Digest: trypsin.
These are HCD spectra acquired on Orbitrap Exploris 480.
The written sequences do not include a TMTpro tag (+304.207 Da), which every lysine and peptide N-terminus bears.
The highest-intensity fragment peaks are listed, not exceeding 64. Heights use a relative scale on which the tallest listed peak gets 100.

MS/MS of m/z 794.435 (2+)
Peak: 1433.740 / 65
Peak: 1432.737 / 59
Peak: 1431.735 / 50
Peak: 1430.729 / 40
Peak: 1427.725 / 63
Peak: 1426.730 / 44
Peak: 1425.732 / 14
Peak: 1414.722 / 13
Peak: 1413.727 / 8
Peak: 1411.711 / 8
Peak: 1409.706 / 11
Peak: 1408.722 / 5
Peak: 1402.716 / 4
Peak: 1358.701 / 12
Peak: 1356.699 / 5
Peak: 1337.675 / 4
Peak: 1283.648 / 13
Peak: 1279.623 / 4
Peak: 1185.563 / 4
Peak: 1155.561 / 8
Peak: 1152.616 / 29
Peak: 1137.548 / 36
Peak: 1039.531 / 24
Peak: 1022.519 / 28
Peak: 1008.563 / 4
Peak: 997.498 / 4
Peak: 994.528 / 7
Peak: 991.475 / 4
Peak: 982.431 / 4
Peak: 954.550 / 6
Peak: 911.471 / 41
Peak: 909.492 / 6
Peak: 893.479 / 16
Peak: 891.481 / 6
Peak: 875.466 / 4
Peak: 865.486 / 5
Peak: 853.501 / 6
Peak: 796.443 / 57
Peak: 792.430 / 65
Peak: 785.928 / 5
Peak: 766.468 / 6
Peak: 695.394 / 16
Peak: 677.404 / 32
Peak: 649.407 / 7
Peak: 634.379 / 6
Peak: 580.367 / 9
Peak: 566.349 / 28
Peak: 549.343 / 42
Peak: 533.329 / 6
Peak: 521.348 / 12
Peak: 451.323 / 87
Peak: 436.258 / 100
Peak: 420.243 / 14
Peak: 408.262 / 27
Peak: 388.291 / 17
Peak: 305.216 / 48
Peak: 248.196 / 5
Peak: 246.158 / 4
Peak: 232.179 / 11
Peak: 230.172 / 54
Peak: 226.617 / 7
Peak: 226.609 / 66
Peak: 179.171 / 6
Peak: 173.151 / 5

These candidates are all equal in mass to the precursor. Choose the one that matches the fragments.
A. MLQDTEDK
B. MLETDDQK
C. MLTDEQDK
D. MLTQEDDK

A, which is MLQDTEDK.

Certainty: secure
Peak labels: {"y1 +K": 451.323, "y2 +D": 566.349, "y3 +E": 695.394, "y4 +T": 796.443, "y5 +D": 911.471, "y6 +Q": 1039.531, "y7 +L": 1152.616, "b1 +M": 436.258, "b2 +L": 549.343, "b3 +Q": 677.404, "b4 +D": 792.430, "b5 +T": 893.479, "b6 +E": 1022.519, "b7 +D": 1137.548, "b5-H2O": 875.466, "a1": 408.262, "a2": 521.348, "a3": 649.407, "a5": 865.486, "a6": 994.528, "precursor-NH3²⁺": 785.928, "whole tag": 305.216}